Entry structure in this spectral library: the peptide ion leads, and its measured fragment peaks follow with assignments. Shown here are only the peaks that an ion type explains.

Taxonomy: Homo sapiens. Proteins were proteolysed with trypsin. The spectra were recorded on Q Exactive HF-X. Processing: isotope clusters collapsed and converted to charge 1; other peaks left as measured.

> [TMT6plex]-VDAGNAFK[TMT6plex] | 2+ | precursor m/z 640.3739
120.081  5 imm. F
230.170  100 tag ion
301.244  11 a_1
329.239  15 b_1
376.276  36 y_1
444.266  13 b_2
506.317  6 y_2-NH3
523.344  5 y_2
686.367  5 b_5
757.405  5 b_6
765.448  3 y_5
836.484  6 y_6
904.471  3 b_7
951.510  5 y_7
1279.740  48 precursor
Conf.: 99%

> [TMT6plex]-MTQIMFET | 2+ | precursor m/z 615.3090
102.055  9 y_1-H2O
104.053  23 imm. M
120.065  10 y_1
120.081  65 imm. F
230.170  51 tag ion
231.097  28 y_2-H2O
333.215  4 a_1
361.209  11 b_1
378.165  5 y_3-H2O
462.258  14 b_2
562.322  11 a_3
572.306  6 b_3-H2O
590.317  100 b_3
675.406  15 a_4
703.401  70 b_4
806.446  5 a_5
834.442  28 b_5
Conf.: 98%